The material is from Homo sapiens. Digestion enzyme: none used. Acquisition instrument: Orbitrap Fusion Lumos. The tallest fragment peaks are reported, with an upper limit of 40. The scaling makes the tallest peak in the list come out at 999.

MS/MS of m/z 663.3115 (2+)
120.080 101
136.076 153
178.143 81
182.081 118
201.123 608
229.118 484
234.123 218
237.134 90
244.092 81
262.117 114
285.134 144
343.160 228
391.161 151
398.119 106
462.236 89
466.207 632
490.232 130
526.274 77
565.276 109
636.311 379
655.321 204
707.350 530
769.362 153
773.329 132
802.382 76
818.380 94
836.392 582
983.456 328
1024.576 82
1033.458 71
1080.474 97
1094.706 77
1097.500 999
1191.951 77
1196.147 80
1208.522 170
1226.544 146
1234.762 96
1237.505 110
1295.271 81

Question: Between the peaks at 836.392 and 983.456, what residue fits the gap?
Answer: The spacing comes out at 147.064. That corresponds to phenylalanine (F), residue mass 147.068.

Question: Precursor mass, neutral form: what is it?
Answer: It comes to 1324.608 Da, via (m/z − 1.00728) × 2.

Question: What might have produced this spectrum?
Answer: VENFEAAVHFY
Certainty: 0.99

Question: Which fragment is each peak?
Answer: {"120.080": "imm. F", "136.076": "imm. Y", "182.081": "y1", "201.123": "a2", "229.118": "b2", "234.123": "int. NF-CO", "237.134": "int. VH", "244.092": "int. EN", "262.117": "int. NF", "285.134": "int. HF", "343.160": "b3", "391.161": "int. ENF", "462.236": "a4", "466.207": "y3", "490.232": "b4", "565.276": "y4", "636.311": "y5", "707.350": "y6", "818.380": "y7-H2O", "836.392": "y7", "983.456": "y8", "1080.474": "y9-NH3", "1097.500": "y9", "1226.544": "y10"}